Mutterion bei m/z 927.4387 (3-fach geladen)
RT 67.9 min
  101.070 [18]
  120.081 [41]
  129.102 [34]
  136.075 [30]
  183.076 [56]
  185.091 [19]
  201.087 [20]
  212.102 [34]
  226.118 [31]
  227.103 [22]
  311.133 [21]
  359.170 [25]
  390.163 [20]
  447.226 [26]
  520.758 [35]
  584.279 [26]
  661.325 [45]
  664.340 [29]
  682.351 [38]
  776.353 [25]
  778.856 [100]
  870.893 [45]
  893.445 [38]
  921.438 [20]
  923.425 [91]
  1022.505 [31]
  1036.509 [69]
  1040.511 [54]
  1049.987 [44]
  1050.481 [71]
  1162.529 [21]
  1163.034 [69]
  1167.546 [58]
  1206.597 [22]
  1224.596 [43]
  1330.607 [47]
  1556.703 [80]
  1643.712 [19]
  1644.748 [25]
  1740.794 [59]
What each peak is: 661.325 = y5, 776.353 = y6 +D, 923.425 = y7 +F, 1036.509 = y8 +I, 1167.546 = y9 +M, 584.279 = y9++, 1330.607 = y10 +Y, 1556.703 = y12 +PE, 778.856 = y12++, 1643.712 = y13 +S, 1740.794 = y14 +P, 870.893 = y14++, 1049.987 = y17++ +PNF, 1162.529 = y19++ +PQ, 201.087 = b2 +(ac)-AS, 682.351 = b6, 893.445 = b8 +PN, 447.226 = b8++, 1040.511 = b9 +F, 520.758 = b9++, 1224.596 = b11 +PS, 129.102 = y1-H2O, 183.076 = b2-H2O, 311.133 = b3-H2O, 664.340 = b6-H2O, 1022.505 = b9-H2O, 1206.597 = b11-H2O, 921.438 = parent-H2O+++, 185.091 = internal-PS, 212.102 = internal-PN, 226.118 = internal-PQ, 227.103 = internal-PE, 359.170 = internal-PNF, 390.163 = internal-PEY, 101.070 = Imm-Q, 120.081 = Imm-F, 136.075 = Imm-Y, 1050.481 = y17++ M+1
Possible sequences:
  (ac)-ASQKPQPNFPSPEYMIFDHEFTK (prob. 99%)
Modified residues: acetylation on the N-terminus
Molecular formula: C128H182N30O38S
Calculated monoisotopic mass: 2779.2952 Da
From protein: General vesicular transport factor p115 (USO1, O60763)
Residues: 593-615
Order not shown by the fragments: A1-S2, Q3-K4, P5-Q6, P7-N8, P12-E13, H19-K23

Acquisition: The sample was taken from Homo sapiens. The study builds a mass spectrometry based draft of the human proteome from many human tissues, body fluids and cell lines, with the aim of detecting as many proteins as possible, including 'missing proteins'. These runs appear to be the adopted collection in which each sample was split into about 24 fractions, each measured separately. Digestion protease: trypsin. Precursors were fragmented using HCD.